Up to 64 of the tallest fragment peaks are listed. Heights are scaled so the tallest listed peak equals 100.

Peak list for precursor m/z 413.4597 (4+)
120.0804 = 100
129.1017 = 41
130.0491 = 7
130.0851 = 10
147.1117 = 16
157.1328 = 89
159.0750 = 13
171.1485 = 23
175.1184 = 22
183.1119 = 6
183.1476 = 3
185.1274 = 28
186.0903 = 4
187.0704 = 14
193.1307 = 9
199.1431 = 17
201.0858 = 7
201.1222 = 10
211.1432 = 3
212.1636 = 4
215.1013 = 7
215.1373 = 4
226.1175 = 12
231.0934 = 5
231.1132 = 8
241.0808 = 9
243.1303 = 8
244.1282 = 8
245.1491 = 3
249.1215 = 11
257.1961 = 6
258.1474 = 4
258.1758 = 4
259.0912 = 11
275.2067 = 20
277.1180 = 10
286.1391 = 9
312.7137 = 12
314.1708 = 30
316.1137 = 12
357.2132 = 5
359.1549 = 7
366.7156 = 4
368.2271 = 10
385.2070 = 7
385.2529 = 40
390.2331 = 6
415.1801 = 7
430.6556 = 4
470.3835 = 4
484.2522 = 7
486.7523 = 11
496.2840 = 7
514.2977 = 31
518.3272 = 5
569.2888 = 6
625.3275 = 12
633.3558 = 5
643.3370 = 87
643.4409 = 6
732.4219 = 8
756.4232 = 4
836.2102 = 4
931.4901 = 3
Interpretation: VVDAEFEEVDKDKK (99%)
PTMs: none; Theoretical neutral mass: 1649.8148 Da; Intensity explained: 39%; Bond coverage: 10 of 13; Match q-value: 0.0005; Measured neutral mass: 1649.810 Da
Fragment matches: F immonium at 120.0804; y1-H2O at 129.1017; y1-NH3 at 130.0851; y1 at 147.1117; a2 at 171.1485; b2 at 199.1431; y2-H2O at 257.1961; y2 at 275.2067; int(VDA) at 286.1391; b3 at 314.1708; int(DAE) at 316.1137; a4 at 357.2132; int(DKD) at 359.1549; y6^2 at 366.7156; b4 at 385.2070; y3 at 390.2331; int(VDAE) at 415.1801; y8-H2O^2 at 486.7523; y4 at 518.3272; y9^2 at 569.2888; y5 at 633.3558; y6 at 732.4219

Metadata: The specimen is from Nitrospira moscoviensis. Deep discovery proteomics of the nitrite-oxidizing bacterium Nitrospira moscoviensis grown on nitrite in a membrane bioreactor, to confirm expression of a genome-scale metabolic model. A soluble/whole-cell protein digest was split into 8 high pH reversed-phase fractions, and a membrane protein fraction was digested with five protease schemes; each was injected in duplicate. Experimental condition: run type: fraction series; strain: M-1; genome: NZ_CP011801.1; material: cells; medium: NOB mineral salts medium with nitrite; setting: membrane bioreactor, steady state; extract: soluble protein fraction, high pH reversed-phase fractionated; fraction: high pH fraction 1. Enzyme used for proteolysis: trypsin. Instrument | Q Exactive.